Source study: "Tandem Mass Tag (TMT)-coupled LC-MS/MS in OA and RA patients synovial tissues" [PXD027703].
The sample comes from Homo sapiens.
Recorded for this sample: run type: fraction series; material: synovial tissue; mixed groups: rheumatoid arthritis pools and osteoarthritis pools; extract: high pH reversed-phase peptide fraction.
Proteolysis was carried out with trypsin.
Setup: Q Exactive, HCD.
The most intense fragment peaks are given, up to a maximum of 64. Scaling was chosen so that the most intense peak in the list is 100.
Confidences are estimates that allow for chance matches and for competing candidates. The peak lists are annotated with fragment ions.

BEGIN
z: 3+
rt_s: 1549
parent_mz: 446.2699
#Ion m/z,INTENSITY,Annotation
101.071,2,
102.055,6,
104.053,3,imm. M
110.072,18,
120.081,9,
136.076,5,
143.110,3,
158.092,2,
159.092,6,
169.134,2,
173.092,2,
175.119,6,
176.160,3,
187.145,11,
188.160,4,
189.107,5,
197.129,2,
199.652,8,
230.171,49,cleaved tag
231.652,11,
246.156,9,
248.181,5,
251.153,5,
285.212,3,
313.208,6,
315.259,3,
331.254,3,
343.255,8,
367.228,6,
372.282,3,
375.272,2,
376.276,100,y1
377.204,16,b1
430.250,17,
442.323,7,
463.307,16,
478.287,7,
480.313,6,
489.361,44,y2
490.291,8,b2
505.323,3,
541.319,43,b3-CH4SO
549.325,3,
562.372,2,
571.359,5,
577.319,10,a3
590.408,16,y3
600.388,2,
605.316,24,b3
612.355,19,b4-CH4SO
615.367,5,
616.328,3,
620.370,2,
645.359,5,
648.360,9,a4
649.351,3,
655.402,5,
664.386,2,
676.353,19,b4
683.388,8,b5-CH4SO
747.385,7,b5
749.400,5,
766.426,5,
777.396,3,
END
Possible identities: {"[TMT6plex]-M[Oxidation]IDAATLK[TMT6plex]": "98%"}
Modifications: a TMT 6/10/11-plex tag on the N-terminus, oxidation on M1 and a TMT 6/10/11-plex tag on K8 | Molecular formula: C53[13C]8H107N11[15N]2O17S | Precursor mass error: +3.1 ppm | Intensity explained: 59% | Bonds covered: 7 of 7